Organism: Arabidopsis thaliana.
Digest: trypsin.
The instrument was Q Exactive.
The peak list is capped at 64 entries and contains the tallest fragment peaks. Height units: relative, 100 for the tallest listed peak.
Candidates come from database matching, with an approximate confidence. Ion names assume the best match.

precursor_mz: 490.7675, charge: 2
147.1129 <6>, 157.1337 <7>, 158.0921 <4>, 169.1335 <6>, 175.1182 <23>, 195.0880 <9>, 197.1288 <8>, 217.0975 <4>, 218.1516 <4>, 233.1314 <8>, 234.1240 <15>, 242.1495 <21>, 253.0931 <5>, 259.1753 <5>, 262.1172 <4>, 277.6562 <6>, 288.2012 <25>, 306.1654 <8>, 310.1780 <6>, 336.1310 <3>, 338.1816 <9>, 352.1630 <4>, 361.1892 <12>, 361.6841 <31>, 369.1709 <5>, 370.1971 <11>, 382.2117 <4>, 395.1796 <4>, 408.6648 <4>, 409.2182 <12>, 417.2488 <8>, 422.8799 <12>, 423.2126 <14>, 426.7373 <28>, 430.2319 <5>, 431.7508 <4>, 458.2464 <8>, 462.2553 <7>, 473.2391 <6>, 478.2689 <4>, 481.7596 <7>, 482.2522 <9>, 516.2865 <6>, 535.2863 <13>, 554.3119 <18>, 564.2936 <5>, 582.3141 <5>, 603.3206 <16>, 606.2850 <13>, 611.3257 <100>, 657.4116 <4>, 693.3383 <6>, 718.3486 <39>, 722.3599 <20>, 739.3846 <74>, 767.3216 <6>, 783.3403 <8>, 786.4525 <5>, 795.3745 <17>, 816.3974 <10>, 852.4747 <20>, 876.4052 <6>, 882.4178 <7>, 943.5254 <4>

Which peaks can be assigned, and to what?
mz,ion
175.1182,y1 +R
288.2012,y2 +L
417.2488,y3 +E
554.3119,y4 +H
277.6562,y4^2
611.3257,y5 +G
306.1654,y5^2
739.3846,y6 +Q
370.1971,y6^2
852.4747,y7 +L
426.7373,y7^2
462.2553,y8^2 +A
242.1495,b3 +GAL
564.2936,b6 +QGH
693.3383,b7 +E
158.0921,y1-NH3
722.3599,y6-NH3
361.1892,y6-H2O^2
361.6841,y6-NH3^2
409.2182,b5-H2O
481.7596,precursor-H2O^2
482.2522,precursor-NH3^2
195.0880,internal GH

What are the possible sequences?
GALQGHELR
Match probability: 0.99
Also possible: n/a

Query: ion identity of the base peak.
The peak at m/z 611.3257 is the ion y5, which here means the last 5 residues (GHELR), charge 1+.

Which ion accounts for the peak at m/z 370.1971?
m/z 370.1971 is due to y6^2, that is, the last 6 residues (QGHELR), charge 2+.

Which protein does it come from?
Transducin/WD40 repeat-like superfamily protein (TWD40-2, F4KIH8), residues 1046 to 1054; number of other genes with the same peptide: 6.

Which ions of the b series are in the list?
b3, b6 and b7.